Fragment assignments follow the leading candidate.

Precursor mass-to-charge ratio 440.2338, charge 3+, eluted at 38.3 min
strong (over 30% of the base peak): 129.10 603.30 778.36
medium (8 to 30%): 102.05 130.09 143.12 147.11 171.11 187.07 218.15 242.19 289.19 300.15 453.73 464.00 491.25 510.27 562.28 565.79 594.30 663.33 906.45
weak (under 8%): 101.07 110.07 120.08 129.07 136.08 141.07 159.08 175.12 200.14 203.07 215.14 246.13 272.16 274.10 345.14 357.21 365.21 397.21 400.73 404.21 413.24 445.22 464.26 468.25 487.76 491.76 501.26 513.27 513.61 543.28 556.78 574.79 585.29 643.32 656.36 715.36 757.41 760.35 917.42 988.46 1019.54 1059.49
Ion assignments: 147.11 y1 | 218.15 y2 | 289.19 y3 | 404.21 y4 | 491.25 y5 | 246.13 y5++ | 562.28 y6 | 663.33 y7 | 778.36 y8 | 906.45 y9 | 453.73 y9++ | 1019.54 y10 | 510.27 y10++ | 574.79 y11++ | 603.30 y12++ | 171.11 b2 | 300.15 b3 | 413.24 b4 | 656.36 b6 | 757.41 b7 | 129.10 y1-H2O | 130.09 y1-NH3 | 200.14 y2-H2O | 760.35 y8-H2O | 445.22 y9-NH3++ | 501.26 y10-H2O++ | 565.79 y11-H2O++ | 594.30 y12-H2O++ | 143.12 a2 | 272.16 a3 | 141.07 internal-AS-H2O | 159.08 internal-AS | 187.07 internal-GE | 203.07 internal-SD | 242.19 internal-LK | 274.10 internal-ASD | 345.14 internal-ASDA | 357.21 internal-LKD | 102.05 imm. E
Call: LGELKDTASDAAK
Posterior probability: 0.99
Alternative assignments: none
Error: +1.5 ppm
Cleavages seen: 12 of 12
Precursor neutral mass: 1317.680 Da
Order not shown by the fragments: none

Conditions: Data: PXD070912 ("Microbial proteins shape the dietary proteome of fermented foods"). The sample: material: tempeh; extract: SDS lysate, S-Trap tryptic peptides. Proteolysis was carried out with trypsin. The measurements used Orbitrap Exploris 480 as the mass spectrometer and HCD for fragmentation.